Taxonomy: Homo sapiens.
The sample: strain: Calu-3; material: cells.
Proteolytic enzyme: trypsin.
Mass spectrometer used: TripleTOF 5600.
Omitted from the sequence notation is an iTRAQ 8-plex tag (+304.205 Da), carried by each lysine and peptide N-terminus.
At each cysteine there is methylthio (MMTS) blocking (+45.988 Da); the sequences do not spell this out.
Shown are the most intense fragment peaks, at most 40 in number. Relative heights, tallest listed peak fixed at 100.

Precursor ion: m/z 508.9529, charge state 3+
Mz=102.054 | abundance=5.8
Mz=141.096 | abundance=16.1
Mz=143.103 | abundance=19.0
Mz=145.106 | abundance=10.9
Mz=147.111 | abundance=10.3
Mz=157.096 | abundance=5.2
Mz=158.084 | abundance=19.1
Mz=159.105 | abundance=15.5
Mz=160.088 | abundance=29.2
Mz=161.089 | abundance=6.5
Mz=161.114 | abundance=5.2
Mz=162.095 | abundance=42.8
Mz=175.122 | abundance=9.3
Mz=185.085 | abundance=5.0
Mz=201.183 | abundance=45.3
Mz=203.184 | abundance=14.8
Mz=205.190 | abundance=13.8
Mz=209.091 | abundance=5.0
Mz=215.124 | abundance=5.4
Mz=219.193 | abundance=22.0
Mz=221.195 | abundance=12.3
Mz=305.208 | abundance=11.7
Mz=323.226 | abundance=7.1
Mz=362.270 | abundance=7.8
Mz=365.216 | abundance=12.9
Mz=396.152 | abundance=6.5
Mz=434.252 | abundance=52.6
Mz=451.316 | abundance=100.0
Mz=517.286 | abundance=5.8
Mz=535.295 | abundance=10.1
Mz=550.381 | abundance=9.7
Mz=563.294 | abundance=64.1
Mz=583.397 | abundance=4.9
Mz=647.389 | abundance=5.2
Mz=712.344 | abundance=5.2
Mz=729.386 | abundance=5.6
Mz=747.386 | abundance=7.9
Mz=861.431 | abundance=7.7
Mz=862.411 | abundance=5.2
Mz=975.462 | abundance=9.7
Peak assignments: 451.316 y1; 550.381 y2; 434.252 b1; 563.294 b2; 747.386 b4; 861.431 b5; 975.462 b6; 647.389 y3-17; 535.295 a2; 102.054 immonium E; 305.208 whole tag
Proposed peptide: EEPSNNVK 99%
Elemental formula: C51[13C]14H109N17[15N]2O22
Matched intensity: 43%
Backbone bonds with an ion: 6 of 7
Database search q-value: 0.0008
Protein: Importin subunit beta-1 (KPNB1, Q14974)
Taxon: Homo sapiens